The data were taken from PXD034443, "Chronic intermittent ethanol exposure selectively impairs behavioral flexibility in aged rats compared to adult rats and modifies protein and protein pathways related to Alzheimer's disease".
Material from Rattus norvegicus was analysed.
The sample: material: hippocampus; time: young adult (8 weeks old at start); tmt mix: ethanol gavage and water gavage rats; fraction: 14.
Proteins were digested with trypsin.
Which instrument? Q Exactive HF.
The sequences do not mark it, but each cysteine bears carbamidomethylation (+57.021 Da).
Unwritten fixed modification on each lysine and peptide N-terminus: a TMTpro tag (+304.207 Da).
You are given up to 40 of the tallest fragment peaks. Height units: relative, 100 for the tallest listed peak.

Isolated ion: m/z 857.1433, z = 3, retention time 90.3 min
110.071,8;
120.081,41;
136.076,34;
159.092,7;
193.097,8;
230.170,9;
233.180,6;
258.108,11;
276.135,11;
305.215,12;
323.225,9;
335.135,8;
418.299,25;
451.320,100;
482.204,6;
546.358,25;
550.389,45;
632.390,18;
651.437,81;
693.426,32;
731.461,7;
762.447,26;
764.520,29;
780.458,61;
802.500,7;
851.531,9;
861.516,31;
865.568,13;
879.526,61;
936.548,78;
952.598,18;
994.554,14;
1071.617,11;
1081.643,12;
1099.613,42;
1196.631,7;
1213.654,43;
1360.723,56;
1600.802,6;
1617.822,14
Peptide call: IQFSVGYNFQESTLTVK (0.99)
Mods: only the fixed ones
Source protein: Synaptotagmin-7 (Syt7, Q62747)
Protein's organism: Rattus norvegicus
Order taken from the database: none
Labelled peaks:
mz,ion
120.081,imm(F)
136.076,imm(Y)
258.108,int(QE)
276.135,int(QF)
305.215,whole tag
335.135,int(GYN)
418.299,b1
451.320,y1
482.204,int(GYNF)
546.358,b2
550.389,y2
651.437,y3
693.426,b3
762.447,b4-H2O
764.520,y4
780.458,b4
851.531,a5
861.516,b5-H2O
865.568,y5
879.526,b5
936.548,b6
952.598,y6
1071.617,a7
1081.643,y7
1099.613,b7
1196.631,b8-NH3
1213.654,b8
1360.723,b9
1600.802,b11-NH3
1617.822,b11